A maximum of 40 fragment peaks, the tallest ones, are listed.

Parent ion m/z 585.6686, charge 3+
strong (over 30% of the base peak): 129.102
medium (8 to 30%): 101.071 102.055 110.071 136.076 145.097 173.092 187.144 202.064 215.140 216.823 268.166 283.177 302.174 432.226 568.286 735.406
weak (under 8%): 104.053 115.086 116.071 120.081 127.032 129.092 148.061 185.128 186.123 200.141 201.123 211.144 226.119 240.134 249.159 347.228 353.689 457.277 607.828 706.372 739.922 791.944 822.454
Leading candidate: ATIAAIGAKKAEPTPGKM, probability 0.60
Labelled peaks:
432.23  y4
607.83  y12++
735.41  y15++
791.94  y16++
173.09  b2
268.17  b3-H2O
145.10  a2
102.06  imm(E)
104.05  imm(M)

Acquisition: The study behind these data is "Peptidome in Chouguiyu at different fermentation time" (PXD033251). Biological source: Siniperca chuatsi. Fish homogenised in 0.01 M HCl, ethanol precipitation of protein, desalting, lyophilisation, Oasis HLB and MCX cleanup; Easy-nLC 1200 C18 90 min gradient, Q Exactive HF-X positive mode, m/z 350-1500, data-dependent top-20 MS/MS. The sample: material: fermented fish (Chouguiyu); treatment: spontaneous fermentation; time: 8 days fermentation; extract: peptide extract (0.01 M HCl, ethanol deproteinised). These are peptides measured without any protease digest. These are HCD spectra.